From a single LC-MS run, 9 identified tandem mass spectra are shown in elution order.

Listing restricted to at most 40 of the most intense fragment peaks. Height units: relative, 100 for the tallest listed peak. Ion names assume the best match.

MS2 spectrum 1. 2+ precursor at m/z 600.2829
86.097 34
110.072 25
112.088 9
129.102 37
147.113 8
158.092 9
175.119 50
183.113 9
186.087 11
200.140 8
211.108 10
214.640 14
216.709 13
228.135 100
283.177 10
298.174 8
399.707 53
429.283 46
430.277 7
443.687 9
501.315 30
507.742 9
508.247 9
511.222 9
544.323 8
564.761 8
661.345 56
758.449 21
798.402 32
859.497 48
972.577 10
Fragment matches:
175.119	y1 +R
430.277	y4 +AAL
501.315	y5 +A
661.345	y6 +C[Carbamidomethyl]
798.402	y7 +H
399.707	y7++
507.742	y9++ +SE
564.761	y10++ +N
186.087	b2 +AN
158.092	a2
86.097	immonium L/I
110.072	immonium H
112.088	immonium R-NH3
508.247	y9++ iso1
Peptide matches:
* ANSEHC[Carbamidomethyl]AAALR 99%
PTMs: carbamidomethylation on C6; Molecular formula: C47H78N18O17S; Share of listed intensity explained: 48%; Bonds covered: 7 of 10

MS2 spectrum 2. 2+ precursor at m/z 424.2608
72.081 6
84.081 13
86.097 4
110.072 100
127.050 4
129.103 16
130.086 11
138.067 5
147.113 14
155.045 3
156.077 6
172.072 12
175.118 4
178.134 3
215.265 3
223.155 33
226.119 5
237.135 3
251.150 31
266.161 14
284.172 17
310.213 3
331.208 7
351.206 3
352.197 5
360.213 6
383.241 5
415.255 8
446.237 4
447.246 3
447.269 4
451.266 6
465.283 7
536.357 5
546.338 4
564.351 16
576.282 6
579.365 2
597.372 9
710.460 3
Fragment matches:
147.113	y1 +K
284.172	y2 +H
383.241	y3 +V
597.372	y5 +TL
710.460	y6 +L
251.150	b2 +HL
352.197	b3 +T
465.283	b4 +L
564.351	b5 +V
351.206	b6++ +H
129.103	y1-H2O
130.086	y1-NH3
266.161	y2-H2O
579.365	y5-H2O
447.269	b4-H2O
546.338	b5-H2O
223.155	a2
536.357	a5
415.255	precursor-H2O++
237.135	int VH
451.266	int TLVH
72.081	immonium V
84.081	immonium K-NH3
86.097	immonium L/I
110.072	immonium H
Peptide matches:
* HLTLVHK 99%
PTMs: none; Molecular formula: C39H66N12O9; Share of listed intensity explained: 82%; Bonds covered: 6 of 6

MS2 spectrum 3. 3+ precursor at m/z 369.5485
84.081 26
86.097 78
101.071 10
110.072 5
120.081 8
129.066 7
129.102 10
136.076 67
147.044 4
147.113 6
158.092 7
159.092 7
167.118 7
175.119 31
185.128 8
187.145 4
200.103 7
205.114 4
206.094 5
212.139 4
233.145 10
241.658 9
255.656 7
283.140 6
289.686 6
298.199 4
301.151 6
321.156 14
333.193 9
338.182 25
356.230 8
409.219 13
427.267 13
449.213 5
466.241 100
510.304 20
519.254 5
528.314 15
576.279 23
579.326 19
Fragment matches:
175.119	y1 +R
338.182	y2 +Y
409.219	y3 +A
205.114	y3++
466.241	y4 +G
579.326	y5 +L
356.230	b3 +KVQ
427.267	b4 +A
528.314	b5 +T
158.092	y1-NH3
321.156	y2-NH3
449.213	y4-NH3
510.304	b5-H2O
255.656	b5-H2O++
129.066	int GA
200.103	int QA
283.140	int QAT-H2O
301.151	int QAT
84.081	immonium K-NH3
86.097	immonium L/I
101.071	immonium Q
136.076	immonium Y
Peptide matches:
* KVQATLGAYR 99%
PTMs: none; Molecular formula: C49H83N15O14; Share of listed intensity explained: 78%; Bonds covered: 7 of 9

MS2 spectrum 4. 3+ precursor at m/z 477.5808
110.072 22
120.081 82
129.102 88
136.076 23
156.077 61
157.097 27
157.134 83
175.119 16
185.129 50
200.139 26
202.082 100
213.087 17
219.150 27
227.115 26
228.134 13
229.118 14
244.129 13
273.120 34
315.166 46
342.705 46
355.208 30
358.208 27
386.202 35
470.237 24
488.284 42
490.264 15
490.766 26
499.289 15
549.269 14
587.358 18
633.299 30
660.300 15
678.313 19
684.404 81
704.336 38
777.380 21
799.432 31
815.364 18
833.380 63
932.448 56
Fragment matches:
156.077	y1 +H
227.115	y2 +A
355.208	y3 +K
470.237	y4 +D
633.299	y5 +Y
704.336	y6 +A
833.380	y7 +E
932.448	y8 +V
185.129	b2 +IA
386.202	b4 +SN
499.289	b5 +I
815.364	y7-H2O
157.134	a2
358.208	a4
200.139	int KA
202.082	int SN
228.134	int NI
229.118	int VE
244.129	int DK
273.120	int ASN
315.166	int SNI
110.072	immonium H
136.076	immonium Y
Peptide matches:
* IASNIVEAYDKAH 99%
PTMs: none; Molecular formula: C63H99N17O21; Share of listed intensity explained: 59%; Bonds covered: 10 of 12

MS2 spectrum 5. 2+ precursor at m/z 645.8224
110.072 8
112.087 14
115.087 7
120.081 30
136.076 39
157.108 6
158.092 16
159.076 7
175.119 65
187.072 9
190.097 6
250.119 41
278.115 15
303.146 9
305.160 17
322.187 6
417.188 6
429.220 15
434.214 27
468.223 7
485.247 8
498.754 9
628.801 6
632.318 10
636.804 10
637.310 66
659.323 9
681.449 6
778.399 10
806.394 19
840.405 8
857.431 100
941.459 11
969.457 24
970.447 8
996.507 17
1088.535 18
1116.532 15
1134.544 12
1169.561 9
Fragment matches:
175.119	y1 +R
322.187	y2 +F
485.247	y3 +Y
632.318	y4 +F
857.431	y6 +PQ
429.220	y6++
278.115	b2 +NY
434.214	b3 +R
659.323	b5 +PQ
806.394	b6 +F
969.457	b7 +Y
1116.532	b8 +F
157.108	y1-H2O
158.092	y1-NH3
305.160	y2-NH3
468.223	y3-NH3
840.405	y6-NH3
996.507	y7-NH3
498.754	y7-NH3++
417.188	b3-NH3
250.119	a2
778.399	a6
941.459	a7
1088.535	a8
637.310	precursor-NH3++
112.087	immonium R-NH3
120.081	immonium F
136.076	immonium Y
Peptide matches:
* NYRPQFYFR 99%
PTMs: none; Molecular formula: C62H83N17O14; Share of listed intensity explained: 86%; Bonds covered: 6 of 8

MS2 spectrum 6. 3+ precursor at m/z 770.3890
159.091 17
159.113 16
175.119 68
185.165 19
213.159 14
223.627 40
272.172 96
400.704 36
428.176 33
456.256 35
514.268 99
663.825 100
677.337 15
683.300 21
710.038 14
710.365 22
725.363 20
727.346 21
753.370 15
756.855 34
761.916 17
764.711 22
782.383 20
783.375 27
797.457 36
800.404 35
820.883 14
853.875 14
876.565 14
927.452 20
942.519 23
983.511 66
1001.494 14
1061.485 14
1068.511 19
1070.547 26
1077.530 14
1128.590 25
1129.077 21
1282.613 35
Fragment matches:
175.119	y1 +R
223.627	y3++ +RD
800.404	y7
400.704	y7++
514.268	y10++ +GAV
663.825	y13++ +SPD
756.855	y15++ +AD
927.452	y18++ +LLD
456.256	b4
797.457	b7 +LLD
983.511	b9 +AD
1070.547	b10 +S
782.383	y7-H2O
783.375	y7-NH3
1068.511	y21-NH3++
1001.494	b20-H2O++
764.711	precursor-NH3+++
Peptide matches:
* RIADLLDADSPDGAVPAADRDR 90%
PTMs: none; Molecular formula: C95H157N31O36; Share of listed intensity explained: 57%; Bonds covered: 8 of 21

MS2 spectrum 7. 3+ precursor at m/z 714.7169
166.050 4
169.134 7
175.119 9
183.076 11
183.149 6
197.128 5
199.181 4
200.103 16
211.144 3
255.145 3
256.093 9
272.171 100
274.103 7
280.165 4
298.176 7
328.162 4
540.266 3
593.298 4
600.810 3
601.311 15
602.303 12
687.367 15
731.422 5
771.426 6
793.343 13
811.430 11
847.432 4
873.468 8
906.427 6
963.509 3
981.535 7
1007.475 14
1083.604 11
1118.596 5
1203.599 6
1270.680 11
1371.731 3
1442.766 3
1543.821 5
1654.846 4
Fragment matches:
175.119	y1 +R
272.171	y2 +P
981.535	y9
1118.596	y10 +H
771.426	y15++
200.103	b2 +AQ
328.162	b3 +Q
811.430	b8
255.145	y2-NH3
183.076	b2-NH3
600.810	b13-H2O++
169.134	int PV-CO
183.149	int PI-CO
197.128	int PV
211.144	int PI
540.266	int PVEVD
Peptide matches:
* AQQTATPIAAAHGLPVEVDPR 90%
PTMs: none; Molecular formula: C93H152N28O30; Share of listed intensity explained: 53%; Bonds covered: 8 of 20
Likely co-fragmented peptide: DTGAPISVPVGDATK (2+, m/z 714.37): b3 274.103, y7 687.367, y9 873.468, y11 1083.604

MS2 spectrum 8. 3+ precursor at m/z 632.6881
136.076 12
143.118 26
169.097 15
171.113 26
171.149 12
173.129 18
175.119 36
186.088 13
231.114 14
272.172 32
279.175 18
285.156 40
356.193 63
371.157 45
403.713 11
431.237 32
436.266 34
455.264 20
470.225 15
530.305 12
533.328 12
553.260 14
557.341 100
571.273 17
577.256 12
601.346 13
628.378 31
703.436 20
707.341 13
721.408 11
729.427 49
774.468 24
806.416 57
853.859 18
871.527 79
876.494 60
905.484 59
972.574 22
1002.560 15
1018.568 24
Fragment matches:
533.328	y5
703.436	y7 +AV
774.468	y8 +A
871.527	y9 +P
436.266	y9++
972.574	y10 +T
721.408	y15++
171.113	b2 +AV
285.156	b3 +N
356.193	b4 +A
455.264	b5 +V
143.118	a2
371.157	int PGTD
470.225	int PGTDV
571.273	int PGTDVT
Peptide matches:
* AVNAVPGTDVTPAAVTTAIK 90%
PTMs: none; Molecular formula: C83H142N22O28; Share of listed intensity explained: 40%; Bonds covered: 9 of 19

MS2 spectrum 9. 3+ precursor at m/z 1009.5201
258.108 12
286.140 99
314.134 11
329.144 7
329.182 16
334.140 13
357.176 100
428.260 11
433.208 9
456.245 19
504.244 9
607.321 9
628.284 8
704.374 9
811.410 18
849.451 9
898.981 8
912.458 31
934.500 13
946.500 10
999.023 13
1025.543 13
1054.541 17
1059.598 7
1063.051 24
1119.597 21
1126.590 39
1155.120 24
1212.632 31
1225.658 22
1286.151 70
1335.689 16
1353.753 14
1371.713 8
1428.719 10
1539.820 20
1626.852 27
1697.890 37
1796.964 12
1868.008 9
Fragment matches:
607.321	y5
811.410	y7 +GF
912.458	y8 +T
1025.543	y9 +I
1126.590	y10 +T
1225.658	y11 +V
1353.753	y12 +K
1539.820	y14 +GE
1626.852	y15 +S
1697.890	y16 +A
849.451	y16++
1796.964	y17 +V
898.981	y17++
1868.008	y18 +A
934.500	y18++
999.023	y19++ +E
1063.051	y20++ +Q
1119.597	y21++ +I
1155.120	y22++ +A
1212.632	y23++ +D
1286.151	y24++ +F
1335.689	y25++ +V
1428.719	y27++ +DA
286.140	b3 +AVD
357.176	b4 +A
456.245	b5 +V
1054.541	y20-NH3++
329.182	a4
258.108	int QE
329.144	int QEA
334.140	int FDA
433.208	int DAVF
Peptide matches:
* AVDAVFDAIQEAVASGEKVTITGFGVFER 99%
PTMs: none; Molecular formula: C136H212N34O44; Share of listed intensity explained: 91%; Bonds covered: 21 of 28

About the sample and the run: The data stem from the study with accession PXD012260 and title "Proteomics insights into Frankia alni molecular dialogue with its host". The sample material stems from Frankia alni ACN14a. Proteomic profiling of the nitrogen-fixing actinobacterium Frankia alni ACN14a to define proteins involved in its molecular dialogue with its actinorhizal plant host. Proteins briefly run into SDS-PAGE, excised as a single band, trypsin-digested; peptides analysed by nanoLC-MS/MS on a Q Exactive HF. Conditions of this sample: strain: ACN14a. Digestion of the proteins employed trypsin.